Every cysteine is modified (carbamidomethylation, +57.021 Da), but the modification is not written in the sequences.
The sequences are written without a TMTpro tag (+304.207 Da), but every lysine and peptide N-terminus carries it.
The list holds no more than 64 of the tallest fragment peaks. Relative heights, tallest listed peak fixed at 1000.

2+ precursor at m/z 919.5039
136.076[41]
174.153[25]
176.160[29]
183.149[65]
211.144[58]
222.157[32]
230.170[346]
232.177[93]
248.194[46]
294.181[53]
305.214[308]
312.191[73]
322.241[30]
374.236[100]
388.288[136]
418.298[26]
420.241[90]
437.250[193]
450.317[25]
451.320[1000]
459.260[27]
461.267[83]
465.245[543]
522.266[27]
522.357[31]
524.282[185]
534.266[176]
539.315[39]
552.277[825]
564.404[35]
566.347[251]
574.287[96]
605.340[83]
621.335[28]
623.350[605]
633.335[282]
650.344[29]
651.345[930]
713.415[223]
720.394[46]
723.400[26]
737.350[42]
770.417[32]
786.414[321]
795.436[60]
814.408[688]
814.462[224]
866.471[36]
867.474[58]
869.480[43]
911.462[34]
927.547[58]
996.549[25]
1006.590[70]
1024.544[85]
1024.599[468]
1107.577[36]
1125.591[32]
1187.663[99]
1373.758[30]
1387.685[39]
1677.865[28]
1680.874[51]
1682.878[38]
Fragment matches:
451.320  y1
651.345  b3
552.277  b2
814.408  b4
623.350  a3
465.245  b1
1024.599  y6
786.414  a4
305.214  whole tag
633.335  b3-H2O
566.347  y2
814.462  y4
713.415  y3
437.250  a1
524.282  a2
534.266  b2-H2O
1187.663  y7
574.287  PLTFD internal
1024.544  b6
312.191  PLT internal
1006.590  y6-H2O
183.149  PL-CO internal
211.144  PL internal
927.547  y5
294.181  PLT-H2O internal
136.076  Y immonium
1387.685  b9
1107.577  b7-H2O
911.462  b5
1125.591  b7
1373.758  y9
459.260  PLTF internal
996.549  a6
Rank 1: CSVYPLTFDK
Probability correct: 99%
Intensity explained: 82%
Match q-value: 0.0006
Protein match: Guanine nucleotide-binding protein subunit beta-5 (Gnb5, P62882)
Location: 129-138
Measured neutral mass: 1836.993 Da
Order not fixed by the main ion series: none

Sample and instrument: Sampled organism(s): Rattus norvegicus. Sample details: material: whole brain. The digestion used trypsin. Setup: Orbitrap Fusion, HCD.